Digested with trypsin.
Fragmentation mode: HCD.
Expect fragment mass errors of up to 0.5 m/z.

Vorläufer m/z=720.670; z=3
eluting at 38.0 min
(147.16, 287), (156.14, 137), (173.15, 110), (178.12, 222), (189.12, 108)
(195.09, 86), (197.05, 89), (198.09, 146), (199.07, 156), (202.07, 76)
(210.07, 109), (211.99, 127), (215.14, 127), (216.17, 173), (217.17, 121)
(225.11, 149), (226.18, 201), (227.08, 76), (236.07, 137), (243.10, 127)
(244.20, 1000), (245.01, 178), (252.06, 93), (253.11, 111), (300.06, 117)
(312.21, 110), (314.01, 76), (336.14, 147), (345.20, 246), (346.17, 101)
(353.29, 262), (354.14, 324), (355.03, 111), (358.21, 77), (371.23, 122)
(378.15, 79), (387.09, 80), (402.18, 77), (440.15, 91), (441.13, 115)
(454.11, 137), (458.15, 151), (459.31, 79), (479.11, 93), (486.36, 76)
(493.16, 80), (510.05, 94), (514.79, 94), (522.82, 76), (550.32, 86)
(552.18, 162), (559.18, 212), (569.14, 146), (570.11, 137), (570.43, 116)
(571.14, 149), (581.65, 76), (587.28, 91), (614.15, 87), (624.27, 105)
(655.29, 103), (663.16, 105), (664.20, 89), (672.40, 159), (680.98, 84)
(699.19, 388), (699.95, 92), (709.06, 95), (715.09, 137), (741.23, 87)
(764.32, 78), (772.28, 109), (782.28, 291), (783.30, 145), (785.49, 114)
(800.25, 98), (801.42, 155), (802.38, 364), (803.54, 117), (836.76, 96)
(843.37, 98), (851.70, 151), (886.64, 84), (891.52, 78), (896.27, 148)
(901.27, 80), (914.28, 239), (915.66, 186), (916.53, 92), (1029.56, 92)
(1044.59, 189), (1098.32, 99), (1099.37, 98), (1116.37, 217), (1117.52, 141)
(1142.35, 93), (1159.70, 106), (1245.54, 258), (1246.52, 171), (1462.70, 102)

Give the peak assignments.
mz,ion
147.16,y1
189.12,a2
199.07,b2-H2O
226.18,y2-H2O
244.20,y2
336.14,b3-H2O
345.20,y3
354.14,b3
355.03,b3 M+1
358.21,y6 2+
402.18,y7 2+
441.13,b4
522.82,y9 2+
552.18,b5-H2O
587.28,y5
680.98,y12 2+
699.19,b6
782.28,b7-H2O
783.30,b7-H2O M+1
800.25,b7
802.38,y7
803.54,y7 M+1
896.27,b8-H2O
914.28,b8
915.66,y8
916.53,y8 M+1
1044.59,y9
1116.37,b10
1117.52,b10 M+1
1159.70,y10
1245.54,b11

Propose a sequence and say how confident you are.
1. TDHSEETNSDELSKELTPK - firm, 99%

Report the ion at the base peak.
m/z 244.20: y2, the last 2 residues (PK), charge 1+.

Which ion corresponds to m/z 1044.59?
For m/z 1044.59, the assignment is y9: the last 9 residues (ELSKELTPK), charge 1+.

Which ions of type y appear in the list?
y1, y2, y3, y5, y6, y7, y8, y9, y10 and y12.